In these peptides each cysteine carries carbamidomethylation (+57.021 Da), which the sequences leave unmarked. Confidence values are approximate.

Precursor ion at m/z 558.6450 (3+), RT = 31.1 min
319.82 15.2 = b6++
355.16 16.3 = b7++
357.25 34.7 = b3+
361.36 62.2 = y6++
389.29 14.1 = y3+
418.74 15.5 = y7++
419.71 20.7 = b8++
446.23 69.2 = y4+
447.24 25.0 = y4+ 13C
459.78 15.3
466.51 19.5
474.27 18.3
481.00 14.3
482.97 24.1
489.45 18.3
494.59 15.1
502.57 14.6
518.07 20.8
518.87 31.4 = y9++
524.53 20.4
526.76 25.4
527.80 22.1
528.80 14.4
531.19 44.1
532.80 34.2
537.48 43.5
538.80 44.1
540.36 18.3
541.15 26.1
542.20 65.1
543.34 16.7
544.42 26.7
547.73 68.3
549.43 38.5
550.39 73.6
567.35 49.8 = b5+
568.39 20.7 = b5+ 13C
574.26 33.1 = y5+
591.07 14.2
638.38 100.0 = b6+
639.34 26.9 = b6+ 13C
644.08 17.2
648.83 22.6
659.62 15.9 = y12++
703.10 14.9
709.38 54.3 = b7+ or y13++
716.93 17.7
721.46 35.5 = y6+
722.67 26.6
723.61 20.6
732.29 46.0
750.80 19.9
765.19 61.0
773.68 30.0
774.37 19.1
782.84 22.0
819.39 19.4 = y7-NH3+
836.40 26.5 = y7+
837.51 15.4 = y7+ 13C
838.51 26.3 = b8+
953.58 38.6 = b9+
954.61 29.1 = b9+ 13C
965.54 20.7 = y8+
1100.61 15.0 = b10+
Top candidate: RTVPLAAEDFKGQNK (almost certain)
Monoisotopic mass: 1672.8897 Da
Mass error: +14.0 ppm
Bonds covered: 9 of 14

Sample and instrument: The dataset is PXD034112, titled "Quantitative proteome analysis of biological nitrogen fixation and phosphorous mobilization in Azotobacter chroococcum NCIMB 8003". Sample conditions: organism: Azotobacter chroococcum; strain: NCIMB 8003; material: cells. Digestion was done with trypsin. Instrument = Orbitrap Fusion; fragmentation = CID. Fragments were measured at unit resolution, so match them within 0.5 m/z.